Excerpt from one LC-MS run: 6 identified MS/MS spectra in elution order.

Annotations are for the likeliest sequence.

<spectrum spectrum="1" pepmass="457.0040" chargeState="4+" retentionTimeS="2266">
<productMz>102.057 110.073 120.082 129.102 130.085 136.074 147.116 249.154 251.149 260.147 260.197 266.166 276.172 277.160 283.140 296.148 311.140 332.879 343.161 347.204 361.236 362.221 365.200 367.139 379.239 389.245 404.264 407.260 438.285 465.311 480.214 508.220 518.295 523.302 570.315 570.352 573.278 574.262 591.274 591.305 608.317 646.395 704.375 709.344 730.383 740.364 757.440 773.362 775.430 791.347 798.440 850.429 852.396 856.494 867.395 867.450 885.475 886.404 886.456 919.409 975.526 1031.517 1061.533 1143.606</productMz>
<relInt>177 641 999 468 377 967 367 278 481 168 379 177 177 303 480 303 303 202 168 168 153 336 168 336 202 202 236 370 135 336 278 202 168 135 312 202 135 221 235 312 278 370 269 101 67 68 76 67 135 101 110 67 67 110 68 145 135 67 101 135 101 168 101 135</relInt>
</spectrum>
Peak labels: 147.12 -> y1+ +K | 404.26 -> y3+ +TR | 646.40 -> y5+ +EL | 775.43 -> y6+ +E | 266.17 -> b2+ +KH | 523.30 -> b5+ +SGL | 129.10 -> y1-H2O+ | 130.09 -> y1-NH3+ | 757.44 -> y6-H2O+ | 885.48 -> y7-H2O+ | 886.46 -> y7-NH3+ | 102.06 -> imm E | 110.07 -> imm H
Interpretation: KHSGLLQSAQEELTRK
ID confidence: fairly confident
Molecular formula: C77H133N25O26
Mass error: +0.8 ppm

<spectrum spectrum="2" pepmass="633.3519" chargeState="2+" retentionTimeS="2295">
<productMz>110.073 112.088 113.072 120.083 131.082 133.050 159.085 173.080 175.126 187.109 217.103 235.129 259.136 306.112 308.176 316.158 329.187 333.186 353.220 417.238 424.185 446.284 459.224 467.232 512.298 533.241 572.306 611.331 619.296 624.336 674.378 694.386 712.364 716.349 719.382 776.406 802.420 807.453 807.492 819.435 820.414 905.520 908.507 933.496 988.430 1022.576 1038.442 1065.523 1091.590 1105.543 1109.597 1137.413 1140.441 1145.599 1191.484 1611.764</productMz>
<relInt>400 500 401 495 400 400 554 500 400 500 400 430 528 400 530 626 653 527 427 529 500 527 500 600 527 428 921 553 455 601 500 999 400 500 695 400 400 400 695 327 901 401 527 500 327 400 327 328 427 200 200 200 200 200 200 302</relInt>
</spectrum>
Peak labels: 333.19 -> y3+ +GTR | 694.39 -> y6+ +FTL | 908.51 -> y8+ +TI | 1022.58 -> y9+ +N | 459.22 -> b4+ | 572.31 -> b5+ +I | 719.38 -> b6+ +F | 1091.59 -> b10+ | 259.14 -> y2-NH3+ | 316.16 -> y3-NH3+ | 802.42 -> b7-H2O+ | 624.34 -> parent-H2O++ | 112.09 -> imm R-NH3 | 120.08 -> imm F
Interpretation: SRNTIFTLGTR
ID confidence: confident
Molecular formula: C54H92N18O17
Mass error: +0.4 ppm

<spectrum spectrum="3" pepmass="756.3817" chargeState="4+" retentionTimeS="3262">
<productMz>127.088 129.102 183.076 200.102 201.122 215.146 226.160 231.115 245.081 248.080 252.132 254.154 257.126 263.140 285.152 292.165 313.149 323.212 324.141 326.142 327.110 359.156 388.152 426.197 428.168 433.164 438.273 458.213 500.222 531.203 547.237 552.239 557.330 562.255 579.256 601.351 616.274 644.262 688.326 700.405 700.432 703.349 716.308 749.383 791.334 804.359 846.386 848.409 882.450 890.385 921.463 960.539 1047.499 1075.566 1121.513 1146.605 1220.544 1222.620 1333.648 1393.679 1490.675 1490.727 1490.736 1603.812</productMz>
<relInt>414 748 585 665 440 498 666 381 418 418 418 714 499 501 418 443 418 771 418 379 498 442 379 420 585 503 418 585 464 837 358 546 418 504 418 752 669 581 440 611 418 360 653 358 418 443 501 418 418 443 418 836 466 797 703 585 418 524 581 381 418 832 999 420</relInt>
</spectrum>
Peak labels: 438.27 -> y3+ +YKK | 700.41 -> y5+ +VY | 960.54 -> y7+ +LF | 1075.57 -> y8+ +D | 1146.61 -> y9+ +A | 1393.68 -> y11+ +SC(cam) | 1490.74 -> y12+ +P | 1603.81 -> y13+ +L | 200.10 -> b2+ +AQ | 257.13 -> b3+ +G | 129.10 -> y1-H2O+ | 688.33 -> y11-H2O++ | 183.08 -> b2-NH3+ | 252.13 -> internal-GPP | 285.15 -> internal-GGAV | 313.15 -> internal-PNT
Interpretation: AQGPPKPNTDEGGAVLPSC(cam)ADLFVYYKK
ID confidence: fairly confident
Molecular formula: C136H208N34O42S
Mass error: +2.3 ppm

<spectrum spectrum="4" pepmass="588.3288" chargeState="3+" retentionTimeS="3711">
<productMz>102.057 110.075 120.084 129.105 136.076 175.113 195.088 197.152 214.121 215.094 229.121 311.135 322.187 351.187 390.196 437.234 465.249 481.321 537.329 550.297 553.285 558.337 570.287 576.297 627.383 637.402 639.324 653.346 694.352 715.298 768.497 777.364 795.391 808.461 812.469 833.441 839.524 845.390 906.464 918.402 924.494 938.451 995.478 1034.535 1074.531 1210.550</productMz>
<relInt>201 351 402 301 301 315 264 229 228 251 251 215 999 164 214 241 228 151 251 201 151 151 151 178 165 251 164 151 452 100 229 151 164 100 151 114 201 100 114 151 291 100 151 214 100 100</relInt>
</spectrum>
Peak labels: 322.19 -> y2+ +FR | 550.30 -> y4+ +LD | 694.35 -> y6+ +GS | 795.39 -> y7+ +T | 995.48 -> y9+ +AE | 768.50 -> b7+ | 637.40 -> b6-H2O+
Interpretation: KVNIVTLAETGSLDFR
ID confidence: fairly confident
Molecular formula: C78H131N21O25
Mass error: +1.2 ppm

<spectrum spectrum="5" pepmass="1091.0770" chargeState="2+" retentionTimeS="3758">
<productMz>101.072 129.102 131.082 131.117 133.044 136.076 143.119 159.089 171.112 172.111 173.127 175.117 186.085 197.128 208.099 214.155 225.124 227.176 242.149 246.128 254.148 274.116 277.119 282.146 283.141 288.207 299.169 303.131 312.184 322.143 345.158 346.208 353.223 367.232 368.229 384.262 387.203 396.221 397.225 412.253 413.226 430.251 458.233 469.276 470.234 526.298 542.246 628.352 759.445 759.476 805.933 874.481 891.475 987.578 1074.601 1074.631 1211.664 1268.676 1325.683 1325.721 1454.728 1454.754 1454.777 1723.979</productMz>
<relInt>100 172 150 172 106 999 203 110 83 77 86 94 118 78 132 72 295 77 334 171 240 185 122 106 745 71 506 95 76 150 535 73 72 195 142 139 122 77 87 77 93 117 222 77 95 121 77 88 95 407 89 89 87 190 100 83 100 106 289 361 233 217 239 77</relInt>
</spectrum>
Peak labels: 175.12 -> y1+ +R | 288.21 -> y2+ +L | 759.48 -> y7+ | 987.58 -> y9+ +LD | 1074.60 -> y10+ +S | 1211.66 -> y11+ +H | 1268.68 -> y12+ +G | 1325.72 -> y13+ +G | 1454.75 -> y14+ +E | 805.93 -> y16++ +GV | 345.16 -> b3+ +LAC(cam) | 628.35 -> b6+ +LIG | 387.20 -> internal-C(cam)LI | 133.04 -> imm C(cam)
Interpretation: LAC(cam)LIGVEGGHSLDTSLAVLR
ID confidence: confident
Molecular formula: C94H161N27O30S
Mass error: -10.5 ppm

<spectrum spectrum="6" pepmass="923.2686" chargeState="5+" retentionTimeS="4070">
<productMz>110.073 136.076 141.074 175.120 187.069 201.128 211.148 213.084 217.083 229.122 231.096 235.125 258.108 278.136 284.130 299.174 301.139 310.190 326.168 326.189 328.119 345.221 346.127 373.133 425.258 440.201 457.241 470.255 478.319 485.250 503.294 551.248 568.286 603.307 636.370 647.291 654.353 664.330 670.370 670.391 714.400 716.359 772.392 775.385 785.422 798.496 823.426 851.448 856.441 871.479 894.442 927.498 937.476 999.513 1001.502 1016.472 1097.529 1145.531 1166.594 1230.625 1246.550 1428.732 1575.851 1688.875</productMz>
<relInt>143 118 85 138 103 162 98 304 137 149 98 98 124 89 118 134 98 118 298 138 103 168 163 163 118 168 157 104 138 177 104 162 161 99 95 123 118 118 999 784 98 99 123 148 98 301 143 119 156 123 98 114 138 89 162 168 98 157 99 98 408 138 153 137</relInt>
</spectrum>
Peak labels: 175.12 -> y1+ +R | 345.22 -> y3+ +LG | 670.39 -> y6+ +PVE | 785.42 -> y7+ +D | 856.44 -> y8+ +A | 1016.47 -> y9+ +C(cam) | 1145.53 -> y10+ +E | 1246.55 -> y11+ +T | 478.32 -> b4+ | 1428.73 -> b12+ | 1688.88 -> b14+ +FL | 937.48 -> b16++ +GQ | 1001.50 -> b17++ +Q | 1230.63 -> b21++ | 457.24 -> y4-NH3+ | 229.12 -> y4-NH3++ | 211.15 -> b2-NH3+ | 326.17 -> internal-IPD | 346.13 -> internal-SEE | 110.07 -> imm H | 136.08 -> imm Y
Interpretation: KVLHGITSYYHEFLGQQISEELIPDLNQITEC(cam)ADPVELGR
ID confidence: fairly confident
Molecular formula: C205H319N53O66S
Mass error: +2.4 ppm

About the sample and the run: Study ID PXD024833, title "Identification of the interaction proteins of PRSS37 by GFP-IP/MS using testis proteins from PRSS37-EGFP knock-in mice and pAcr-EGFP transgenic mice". The sample was prepared from Mus musculus. Testis lysates immunoprecipitated with anti-GFP mAb magnetic beads; SDS elution, TCA precipitation, reduction/alkylation, trypsin digestion; nanoLC C18 90 min gradient on TripleTOF 5600, IDA mode. The sample: material: testis; genotype: pAcr-EGFP transgenic; extract: anti-GFP immunoprecipitation. Digestion of the proteins employed trypsin. Mass spectrometer: TripleTOF 5600.